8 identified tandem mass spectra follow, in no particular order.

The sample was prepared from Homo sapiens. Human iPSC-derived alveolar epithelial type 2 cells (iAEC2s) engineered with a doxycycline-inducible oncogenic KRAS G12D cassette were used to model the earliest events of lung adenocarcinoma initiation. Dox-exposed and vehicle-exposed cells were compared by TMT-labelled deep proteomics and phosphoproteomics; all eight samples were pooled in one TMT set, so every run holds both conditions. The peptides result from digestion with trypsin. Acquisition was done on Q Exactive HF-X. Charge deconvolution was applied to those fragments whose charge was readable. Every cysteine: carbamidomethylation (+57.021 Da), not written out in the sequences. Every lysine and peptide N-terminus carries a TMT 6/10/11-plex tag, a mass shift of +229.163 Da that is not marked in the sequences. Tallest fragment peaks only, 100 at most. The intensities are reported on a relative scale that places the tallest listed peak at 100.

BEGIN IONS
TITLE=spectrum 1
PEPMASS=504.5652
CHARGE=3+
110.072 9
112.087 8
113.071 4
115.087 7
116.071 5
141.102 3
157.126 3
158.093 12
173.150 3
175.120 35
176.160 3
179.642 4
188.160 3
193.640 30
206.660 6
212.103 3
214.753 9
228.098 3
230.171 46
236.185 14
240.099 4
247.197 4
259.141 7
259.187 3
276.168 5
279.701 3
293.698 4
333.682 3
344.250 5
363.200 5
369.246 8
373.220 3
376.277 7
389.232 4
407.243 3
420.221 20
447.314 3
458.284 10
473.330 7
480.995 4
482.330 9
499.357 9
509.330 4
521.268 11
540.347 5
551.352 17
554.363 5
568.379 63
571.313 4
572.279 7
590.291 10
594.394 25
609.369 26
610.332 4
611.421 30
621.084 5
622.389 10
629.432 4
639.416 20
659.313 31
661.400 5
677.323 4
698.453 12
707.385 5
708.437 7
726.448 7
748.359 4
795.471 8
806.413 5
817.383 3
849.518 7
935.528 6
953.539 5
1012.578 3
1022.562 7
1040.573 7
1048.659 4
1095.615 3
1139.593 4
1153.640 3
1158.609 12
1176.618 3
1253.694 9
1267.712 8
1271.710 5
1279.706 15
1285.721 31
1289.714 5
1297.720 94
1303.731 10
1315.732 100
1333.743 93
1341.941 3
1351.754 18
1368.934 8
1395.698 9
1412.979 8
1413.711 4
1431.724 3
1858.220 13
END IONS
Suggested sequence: RLS[+79.9663]ASS[+79.9663]TGSTR [highly likely]; alternatively RLS[+79.9663]ASST[+79.9663]GSTR [less likely]
Share of listed intensity explained: 27% | Bond coverage: 8 of 10 | Species: Homo sapiens | Neutral mass: 1510.674 Da
Fragment assignments for the first candidate: {"immonium R-NH3": 112.087, "y1-NH3": 158.093, "y1": 175.120, "b1++": 193.640, "tag ion": 230.171, "y2-NH3": 259.141, "y2": 276.168, "b3++": 333.682, "y3": 363.200, "y4": 420.221, "b2-NH3": 482.330, "b2": 499.357, "y5": 521.268, "b3-H3PO4": 568.379, "y6-H3PO4": 590.291, "b4-H3PO4": 639.416, "y7-H3PO4": 677.323, "b5-H3PO4": 726.448, "y8-H3PO4": 748.359, "b5-H2O": 806.413}

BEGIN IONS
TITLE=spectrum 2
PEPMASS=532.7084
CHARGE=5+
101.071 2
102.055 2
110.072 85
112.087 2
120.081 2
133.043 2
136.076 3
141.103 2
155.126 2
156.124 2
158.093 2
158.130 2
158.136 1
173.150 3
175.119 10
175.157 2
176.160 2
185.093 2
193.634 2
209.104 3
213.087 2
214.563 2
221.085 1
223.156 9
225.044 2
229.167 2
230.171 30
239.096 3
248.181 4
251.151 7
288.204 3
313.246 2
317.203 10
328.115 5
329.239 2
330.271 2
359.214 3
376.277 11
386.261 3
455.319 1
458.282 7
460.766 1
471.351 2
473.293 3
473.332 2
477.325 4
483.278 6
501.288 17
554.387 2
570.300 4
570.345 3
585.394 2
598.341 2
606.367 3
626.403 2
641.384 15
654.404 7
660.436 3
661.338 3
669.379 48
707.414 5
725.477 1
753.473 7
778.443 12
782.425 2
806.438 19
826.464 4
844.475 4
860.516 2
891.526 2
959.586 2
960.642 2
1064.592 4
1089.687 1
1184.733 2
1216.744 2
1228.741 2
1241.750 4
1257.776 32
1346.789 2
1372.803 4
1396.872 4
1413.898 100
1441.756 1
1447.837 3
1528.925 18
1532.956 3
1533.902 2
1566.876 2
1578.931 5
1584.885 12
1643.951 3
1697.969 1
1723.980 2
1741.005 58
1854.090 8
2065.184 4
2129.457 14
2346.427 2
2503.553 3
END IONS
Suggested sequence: SPSPAHLPDDPKVAEKQR [almost certain]
Share of listed intensity explained: 69% | Bond coverage: 13 of 17 | Species: Homo sapiens | Neutral mass: 2658.506 Da
Fragment assignments: {"immonium Q": 101.071, "immonium E": 102.055, "immonium H": 110.072, "immonium R-NH3": 112.087, "y1-NH3": 158.093, "y1": 175.119, "internal PS": 185.093, "internal AH": 209.104, "internal PD": 213.087, "internal HL-CO": 223.156, "tag ion": 230.171, "internal HL": 251.151, "b1": 317.203, "internal PDD": 328.115, "a2": 386.261, "internal PK": 455.319, "a3": 473.293, "b3-H2O": 483.278, "b3": 501.288, "internal PKV": 554.387, "a4": 570.345, "b4": 598.341, "a5": 641.384, "y3": 660.436, "b5": 669.379, "a6": 778.443, "internal PDDPK": 782.425, "b6": 806.438, "y5": 860.516, "y6": 959.586, "y8-NH3": 1396.872, "y8": 1413.898, "y9": 1528.925, "y10": 1643.951, "y11-NH3": 1723.980, "y11": 1741.005, "y12": 1854.090}

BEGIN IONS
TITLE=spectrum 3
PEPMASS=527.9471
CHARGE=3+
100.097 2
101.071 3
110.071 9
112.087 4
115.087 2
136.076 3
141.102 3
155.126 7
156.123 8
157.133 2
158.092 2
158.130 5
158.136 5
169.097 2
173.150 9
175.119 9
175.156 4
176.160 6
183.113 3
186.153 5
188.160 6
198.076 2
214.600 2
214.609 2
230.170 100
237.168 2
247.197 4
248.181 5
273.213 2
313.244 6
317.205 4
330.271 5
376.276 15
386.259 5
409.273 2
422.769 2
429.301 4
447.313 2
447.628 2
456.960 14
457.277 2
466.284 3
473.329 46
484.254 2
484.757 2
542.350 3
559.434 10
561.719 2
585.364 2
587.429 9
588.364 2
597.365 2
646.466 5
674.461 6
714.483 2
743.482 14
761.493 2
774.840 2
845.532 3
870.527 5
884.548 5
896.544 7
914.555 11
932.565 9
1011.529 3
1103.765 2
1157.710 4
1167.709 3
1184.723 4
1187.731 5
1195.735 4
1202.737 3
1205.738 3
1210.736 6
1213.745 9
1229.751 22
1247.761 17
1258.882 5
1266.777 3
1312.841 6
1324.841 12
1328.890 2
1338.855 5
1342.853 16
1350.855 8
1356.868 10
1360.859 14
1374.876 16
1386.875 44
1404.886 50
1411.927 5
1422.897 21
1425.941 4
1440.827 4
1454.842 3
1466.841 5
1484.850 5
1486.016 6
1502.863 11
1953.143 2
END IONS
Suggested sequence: KSST[+79.9663]S[+79.9663]PK [highly likely]; alternatively KSS[+79.9663]TS[+79.9663]PK [less likely]
Share of listed intensity explained: 28% | Bond coverage: 5 of 6 | Species: Homo sapiens | Neutral mass: 1580.819 Da
Fragment assignments for the first candidate: {"tag ion": 230.170, "y2++": 237.168, "y1": 376.276, "b4-H3PO4++": 422.769, "y2": 473.329, "y3-H3PO4": 542.350, "a1": 559.434, "b1": 587.429, "a2": 646.466, "b2": 674.461, "b3-H2O": 743.482, "b3": 761.493, "b5-H3PO4": 1011.529}

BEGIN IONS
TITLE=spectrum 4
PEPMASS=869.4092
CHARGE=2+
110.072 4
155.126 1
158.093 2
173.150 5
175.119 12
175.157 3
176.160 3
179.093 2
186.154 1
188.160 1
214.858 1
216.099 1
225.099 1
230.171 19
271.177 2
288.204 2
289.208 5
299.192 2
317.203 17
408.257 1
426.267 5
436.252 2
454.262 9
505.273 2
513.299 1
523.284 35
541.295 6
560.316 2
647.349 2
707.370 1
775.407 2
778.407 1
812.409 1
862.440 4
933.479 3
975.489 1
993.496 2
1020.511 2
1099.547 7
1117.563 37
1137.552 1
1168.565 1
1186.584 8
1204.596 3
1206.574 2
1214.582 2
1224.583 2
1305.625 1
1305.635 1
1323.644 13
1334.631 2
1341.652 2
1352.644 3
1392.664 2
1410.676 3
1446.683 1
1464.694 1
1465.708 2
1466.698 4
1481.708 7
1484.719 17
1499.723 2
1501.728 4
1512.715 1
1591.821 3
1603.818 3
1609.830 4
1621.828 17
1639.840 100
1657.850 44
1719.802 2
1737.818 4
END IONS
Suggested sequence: SHS[+79.9663]PSASQSGSQLR [almost certain]
Share of listed intensity explained: 44% | Bond coverage: 11 of 13 | Species: Homo sapiens | Neutral mass: 1736.804 Da
Fragment assignments: {"immonium H": 110.072, "y1-NH3": 158.093, "y1": 175.119, "tag ion": 230.171, "y2-NH3": 271.177, "y2": 288.204, "a1": 289.208, "b1": 317.203, "a2": 426.267, "b2-H2O": 436.252, "b2": 454.262, "b3-H3PO4": 523.284, "y5": 560.316, "y6": 647.349, "b5-H3PO4": 707.370, "y7": 775.407, "b6-H3PO4": 778.407, "y8": 862.440, "y9": 933.479, "b8-H3PO4": 993.496, "y10": 1020.511, "y11-H2O": 1099.547, "y11": 1117.563, "b10-H3PO4": 1137.552, "y12-H3PO4": 1186.584, "b11-H3PO4": 1224.583, "y13-H3PO4": 1323.644, "b12-H3PO4": 1352.644, "p": 1737.818}

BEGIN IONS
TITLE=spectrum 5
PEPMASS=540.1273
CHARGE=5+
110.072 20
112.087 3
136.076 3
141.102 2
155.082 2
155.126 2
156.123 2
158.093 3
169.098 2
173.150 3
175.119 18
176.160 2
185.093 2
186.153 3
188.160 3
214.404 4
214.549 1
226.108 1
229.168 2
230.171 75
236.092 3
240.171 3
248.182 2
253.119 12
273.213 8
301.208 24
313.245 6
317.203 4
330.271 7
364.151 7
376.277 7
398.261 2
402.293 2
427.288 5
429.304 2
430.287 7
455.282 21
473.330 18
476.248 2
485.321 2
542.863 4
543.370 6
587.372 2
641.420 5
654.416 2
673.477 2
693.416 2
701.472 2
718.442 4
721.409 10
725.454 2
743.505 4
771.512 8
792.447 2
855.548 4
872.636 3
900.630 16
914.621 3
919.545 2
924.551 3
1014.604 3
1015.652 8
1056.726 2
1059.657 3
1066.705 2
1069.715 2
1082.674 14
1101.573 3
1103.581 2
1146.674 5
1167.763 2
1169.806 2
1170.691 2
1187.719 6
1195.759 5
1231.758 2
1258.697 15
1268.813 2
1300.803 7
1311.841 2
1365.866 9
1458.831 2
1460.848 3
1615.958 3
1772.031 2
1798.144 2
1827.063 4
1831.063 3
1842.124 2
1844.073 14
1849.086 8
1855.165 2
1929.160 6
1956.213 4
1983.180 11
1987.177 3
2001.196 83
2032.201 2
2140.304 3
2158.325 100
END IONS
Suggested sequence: NKAM[+15.9949]INLHIQKDNPK [highly likely]
Share of listed intensity explained: 24% | Bond coverage: 9 of 14 | Species: Homo sapiens | Neutral mass: 2695.600 Da
Fragment assignments: {"immonium H": 110.072, "tag ion": 230.171, "y1": 376.277, "y2": 473.330, "y3": 587.372, "a2": 673.477, "b2": 701.472, "b4-CH4SO": 855.548, "b4": 919.545, "y5": 1059.657, "b6-CH4SO": 1082.674, "b6": 1146.674, "y6-NH3": 1170.691, "y6": 1187.719, "b7-CH4SO": 1195.759, "y7": 1300.803}

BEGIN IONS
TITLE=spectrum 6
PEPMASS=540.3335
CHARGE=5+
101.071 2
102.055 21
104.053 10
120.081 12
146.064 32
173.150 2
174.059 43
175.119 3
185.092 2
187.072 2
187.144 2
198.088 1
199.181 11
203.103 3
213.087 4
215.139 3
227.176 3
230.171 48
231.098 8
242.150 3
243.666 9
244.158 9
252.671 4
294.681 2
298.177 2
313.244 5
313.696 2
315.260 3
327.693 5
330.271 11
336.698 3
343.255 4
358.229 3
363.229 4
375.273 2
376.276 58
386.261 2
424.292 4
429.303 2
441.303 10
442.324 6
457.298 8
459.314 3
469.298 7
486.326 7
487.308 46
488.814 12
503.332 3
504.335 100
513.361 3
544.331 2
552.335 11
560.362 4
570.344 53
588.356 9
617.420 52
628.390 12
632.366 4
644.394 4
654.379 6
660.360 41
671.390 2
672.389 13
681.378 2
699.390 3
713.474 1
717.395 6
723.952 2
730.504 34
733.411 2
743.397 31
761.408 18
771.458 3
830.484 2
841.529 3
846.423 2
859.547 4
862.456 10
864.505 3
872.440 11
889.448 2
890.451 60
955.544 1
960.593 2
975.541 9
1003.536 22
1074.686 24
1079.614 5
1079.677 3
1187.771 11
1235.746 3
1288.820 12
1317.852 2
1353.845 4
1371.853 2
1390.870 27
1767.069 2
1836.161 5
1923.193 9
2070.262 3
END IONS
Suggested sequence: IVADFSASVKKPHTLLQR [highly likely]
Share of listed intensity explained: 10% | Bond coverage: 8 of 17 | Species: Homo sapiens | Neutral mass: 2696.631 Da
Fragment assignments: {"immonium Q": 101.071, "immonium F": 120.081, "y1": 175.119, "tag ion": 230.171, "a1": 315.260, "b1": 343.255, "b2": 442.324, "b3": 513.361, "b4": 628.390, "y7": 864.505, "y12": 1836.161, "y13": 1923.193, "y14": 2070.262}

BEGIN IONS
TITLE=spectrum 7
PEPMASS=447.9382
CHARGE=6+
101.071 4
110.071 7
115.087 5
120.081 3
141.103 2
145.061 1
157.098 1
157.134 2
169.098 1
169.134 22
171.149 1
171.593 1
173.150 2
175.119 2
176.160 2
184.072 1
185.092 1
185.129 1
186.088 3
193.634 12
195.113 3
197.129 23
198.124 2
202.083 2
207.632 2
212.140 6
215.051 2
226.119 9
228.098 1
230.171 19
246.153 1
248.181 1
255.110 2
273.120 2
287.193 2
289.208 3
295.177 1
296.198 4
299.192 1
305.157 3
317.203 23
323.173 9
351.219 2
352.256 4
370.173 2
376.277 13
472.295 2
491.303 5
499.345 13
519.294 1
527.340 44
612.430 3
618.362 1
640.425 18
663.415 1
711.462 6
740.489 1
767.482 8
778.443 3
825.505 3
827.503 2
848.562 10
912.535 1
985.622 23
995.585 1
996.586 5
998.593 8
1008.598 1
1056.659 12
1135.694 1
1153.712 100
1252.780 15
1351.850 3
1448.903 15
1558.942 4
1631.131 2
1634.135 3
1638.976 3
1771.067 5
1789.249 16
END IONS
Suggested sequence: SPLLAGGSPPQPVVPAHKDK [almost certain]
Share of listed intensity explained: 81% | Bond coverage: 15 of 19 | Species: Homo sapiens | Neutral mass: 2681.586 Da
Fragment assignments: {"immonium Q": 101.071, "immonium H": 110.071, "internal PA-CO": 141.103, "internal GS": 145.061, "internal SP-CO": 157.098, "internal LA-CO": 157.134, "internal PA": 169.098, "internal PV-CO": 169.134, "internal GGS-H2O": 184.072, "internal SP": 185.092, "internal LA": 185.129, "internal AGG": 186.088, "internal PP": 195.113, "internal PV": 197.129, "internal PQ-CO": 198.124, "internal GGS": 202.083, "internal PQ": 226.119, "tag ion": 230.171, "y2++": 246.153, "internal AGGS": 273.120, "a1": 289.208, "internal PVV": 296.198, "b1": 317.203, "internal PPQ": 323.173, "y1": 376.277, "y2": 491.303, "a3": 499.345, "internal PPQPV": 519.294, "b3": 527.340, "a4": 612.430, "internal PPQPVV": 618.362, "b4": 640.425, "internal PAHK": 663.415, "b5": 711.462, "internal PAHKD": 778.443, "b7": 825.505, "y3": 848.562, "b8": 912.535, "y4": 985.622, "y5": 1056.659, "y6-H2O": 1135.694, "y6": 1153.712, "y7": 1252.780, "y8": 1351.850, "y9": 1448.903, "y10-H2O": 1558.942, "y12": 1771.067}

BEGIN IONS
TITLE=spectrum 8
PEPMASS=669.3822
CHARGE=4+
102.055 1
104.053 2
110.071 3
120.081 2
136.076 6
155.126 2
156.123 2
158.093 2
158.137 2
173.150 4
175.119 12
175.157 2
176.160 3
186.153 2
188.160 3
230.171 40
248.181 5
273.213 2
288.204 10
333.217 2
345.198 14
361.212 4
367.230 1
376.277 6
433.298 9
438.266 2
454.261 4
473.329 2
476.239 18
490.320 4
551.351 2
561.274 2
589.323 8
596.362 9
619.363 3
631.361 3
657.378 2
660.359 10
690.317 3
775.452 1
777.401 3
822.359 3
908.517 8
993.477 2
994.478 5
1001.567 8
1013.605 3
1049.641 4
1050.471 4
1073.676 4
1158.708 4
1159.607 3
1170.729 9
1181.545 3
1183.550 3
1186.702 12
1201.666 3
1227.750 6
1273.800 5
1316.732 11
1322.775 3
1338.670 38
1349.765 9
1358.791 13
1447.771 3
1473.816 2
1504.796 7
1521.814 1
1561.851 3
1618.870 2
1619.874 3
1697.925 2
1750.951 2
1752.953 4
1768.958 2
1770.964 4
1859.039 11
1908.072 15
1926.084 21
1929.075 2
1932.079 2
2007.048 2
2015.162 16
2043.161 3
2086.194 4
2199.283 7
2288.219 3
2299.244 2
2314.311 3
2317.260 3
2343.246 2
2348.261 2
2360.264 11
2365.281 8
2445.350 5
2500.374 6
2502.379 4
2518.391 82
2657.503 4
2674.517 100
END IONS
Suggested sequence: MDLAPSKDMGPPKENK [almost certain]
Share of listed intensity explained: 39% | Bond coverage: 12 of 15 | Species: Homo sapiens | Neutral mass: 2673.500 Da
Fragment assignments: {"immonium E": 102.055, "immonium M": 104.053, "tag ion": 230.171, "a1": 333.217, "b1": 361.212, "y1": 376.277, "b2": 476.239, "y2": 490.320, "b3": 589.323, "y3": 619.363, "b4": 660.359, "y5": 1073.676, "y6": 1170.729, "y7": 1227.750, "b8": 1316.732, "y8": 1358.791, "b9": 1447.771, "y9": 1473.816, "b10": 1504.796, "y12": 2015.162, "y13": 2086.194, "y14": 2199.283, "b15": 2299.244, "y15": 2314.311, "p": 2674.517}